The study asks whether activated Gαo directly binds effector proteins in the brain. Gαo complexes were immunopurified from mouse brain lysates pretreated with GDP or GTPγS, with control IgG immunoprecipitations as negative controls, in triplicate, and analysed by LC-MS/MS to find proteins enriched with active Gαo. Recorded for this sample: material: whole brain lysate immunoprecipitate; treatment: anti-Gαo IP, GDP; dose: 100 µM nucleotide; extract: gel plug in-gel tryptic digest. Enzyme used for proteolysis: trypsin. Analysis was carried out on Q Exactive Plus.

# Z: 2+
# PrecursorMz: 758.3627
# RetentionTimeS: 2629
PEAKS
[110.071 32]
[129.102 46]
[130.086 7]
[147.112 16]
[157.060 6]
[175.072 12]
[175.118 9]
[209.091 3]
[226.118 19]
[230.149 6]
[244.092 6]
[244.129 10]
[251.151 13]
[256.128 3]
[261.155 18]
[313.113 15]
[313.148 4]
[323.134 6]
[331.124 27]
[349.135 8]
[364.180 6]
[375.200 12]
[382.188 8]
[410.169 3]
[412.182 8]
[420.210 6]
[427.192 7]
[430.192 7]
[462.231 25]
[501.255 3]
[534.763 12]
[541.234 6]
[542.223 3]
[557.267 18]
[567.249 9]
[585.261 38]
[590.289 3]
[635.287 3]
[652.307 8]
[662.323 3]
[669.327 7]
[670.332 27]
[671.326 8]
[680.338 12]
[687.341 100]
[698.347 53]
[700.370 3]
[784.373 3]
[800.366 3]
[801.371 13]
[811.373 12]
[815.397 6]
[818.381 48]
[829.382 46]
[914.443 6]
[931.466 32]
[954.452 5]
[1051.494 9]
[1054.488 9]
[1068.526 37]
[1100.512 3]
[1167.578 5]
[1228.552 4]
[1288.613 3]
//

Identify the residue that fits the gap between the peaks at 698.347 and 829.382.
Peak-to-peak difference 131.035; matches methionine (M), residue mass 131.040.

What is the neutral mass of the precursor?
It is 1514.711 Da, since (m/z − 1.00728) × 2 gives that value.

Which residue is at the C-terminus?
Lysine, i.e. K.

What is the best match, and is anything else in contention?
{"SSSSVHLMPQSNNK": 0.99}

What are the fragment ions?
y1 +K 147.11
y2 +N 261.16
y3 +N 375.20
y4 +S 462.23
y5 +Q 590.29
y6 +P 687.34
y7 +M 818.38
y8 +L 931.47
y9 +H 1068.53
y9++ 534.76
y10 +V 1167.58
y12++ +SS 671.33
b2 +SS 175.07
b4 +SS 349.14
b6 +VH 585.26
b7 +L 698.35
b8 +M 829.38
b10 +PQ 1054.49
y1-H2O 129.10
y1-NH3 130.09
y2-NH3 244.13
y6-H2O 669.33
y7-H2O 800.37
y8-NH3 914.44
y9-NH3 1051.49
y12-H2O++ 662.32
b2-H2O 157.06
b3-H2O 244.09
b4-H2O 331.12
b5-H2O 430.19
b6-H2O 567.25
b7-H2O 680.34
b8-H2O 811.37
a6 557.27
PQ internal 226.12
HL internal 251.15
PQS internal 313.15
HLM internal 382.19
PQSN internal 427.19
PQSNN internal 541.23
H immonium 110.07

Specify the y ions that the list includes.
y1, y2, y3, y4, y5, y6, y7, y8, y9, y10 and y12.

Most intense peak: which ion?
The peak at m/z 687.341 is the ion y6, which here means the last 6 residues (PQSNNK), charge 1+.

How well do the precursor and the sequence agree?
Calculated m/z 758.3646 implies an error of -2.6 ppm.